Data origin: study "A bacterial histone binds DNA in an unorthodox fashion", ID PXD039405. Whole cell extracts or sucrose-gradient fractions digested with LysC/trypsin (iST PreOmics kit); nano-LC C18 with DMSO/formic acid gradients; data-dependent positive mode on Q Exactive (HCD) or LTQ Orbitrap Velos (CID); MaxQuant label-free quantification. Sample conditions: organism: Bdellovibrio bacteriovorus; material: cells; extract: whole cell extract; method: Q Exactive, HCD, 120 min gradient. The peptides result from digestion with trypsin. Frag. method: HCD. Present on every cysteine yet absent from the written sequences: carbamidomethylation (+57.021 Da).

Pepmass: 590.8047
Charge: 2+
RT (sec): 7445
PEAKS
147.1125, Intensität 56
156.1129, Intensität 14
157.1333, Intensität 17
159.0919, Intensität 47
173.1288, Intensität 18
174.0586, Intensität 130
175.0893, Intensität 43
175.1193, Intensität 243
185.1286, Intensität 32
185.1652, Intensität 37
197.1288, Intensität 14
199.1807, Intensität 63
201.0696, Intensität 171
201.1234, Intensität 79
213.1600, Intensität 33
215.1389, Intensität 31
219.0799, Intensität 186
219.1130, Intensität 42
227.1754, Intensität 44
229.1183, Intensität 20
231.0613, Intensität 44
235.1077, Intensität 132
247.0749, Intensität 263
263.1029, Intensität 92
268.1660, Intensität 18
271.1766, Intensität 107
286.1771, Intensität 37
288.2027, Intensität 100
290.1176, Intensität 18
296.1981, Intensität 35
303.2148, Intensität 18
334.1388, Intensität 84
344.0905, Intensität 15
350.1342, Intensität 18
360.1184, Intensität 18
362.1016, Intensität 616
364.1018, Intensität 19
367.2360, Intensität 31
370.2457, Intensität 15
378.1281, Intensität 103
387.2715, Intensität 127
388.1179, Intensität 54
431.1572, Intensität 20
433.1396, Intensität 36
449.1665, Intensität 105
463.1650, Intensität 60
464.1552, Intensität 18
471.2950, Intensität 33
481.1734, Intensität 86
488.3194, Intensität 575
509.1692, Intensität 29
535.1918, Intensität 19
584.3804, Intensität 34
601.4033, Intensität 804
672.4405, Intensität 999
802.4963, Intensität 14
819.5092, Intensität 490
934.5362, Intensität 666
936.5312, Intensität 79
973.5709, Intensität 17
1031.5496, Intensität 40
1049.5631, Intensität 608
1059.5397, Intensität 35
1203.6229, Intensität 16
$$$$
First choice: MDDFALTVLR - 0.99
Modifications: none
Precursor error: -0.8 ppm
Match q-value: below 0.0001
Source protein: DoxD-like family protein (B9G79_14650, A0A1Z3NB91)
Protein's organism: Bdellovibrio bacteriovorus
Precursor neutral mass: 1179.595 Da
Order not shown by the fragments: none
Explained peaks: 672.4405 (y6), 601.4033 (y5), 934.5362 (y8), 362.1016 (b3), 1049.5631 (y9), 488.3194 (y4), 819.5092 (y7), 247.0749 (b2), 175.1193 (y1), 219.0799 (a2), 235.1077 (internal-DF-CO), 387.2715 (y3), 271.1766 (y2-NH3), 449.1665 (internal-DDFA), 378.1281 (internal-DDF), 288.2027 (y2), 263.1029 (internal-DF), 481.1734 (a4), 334.1388 (internal-DFA), 201.1234 (internal-TV), 231.0613 (internal-DD), 219.1130 (internal-FA), 1031.5496 (y9-H2O), 286.1771 (internal-ALT), 185.1652 (internal-VL-CO), 584.3804 (y5-NH3), 471.2950 (y4-NH3), 213.1600 (internal-VL), 185.1286 (internal-AL), 215.1389 (internal-LT), 509.1692 (b4), 268.1660 (internal-ALT-H2O), 173.1288 (internal-TV-CO), 157.1333 (internal-AL-CO), 370.2457 (y3-NH3), 344.0905 (b3-H2O), 197.1288 (internal-LT-H2O)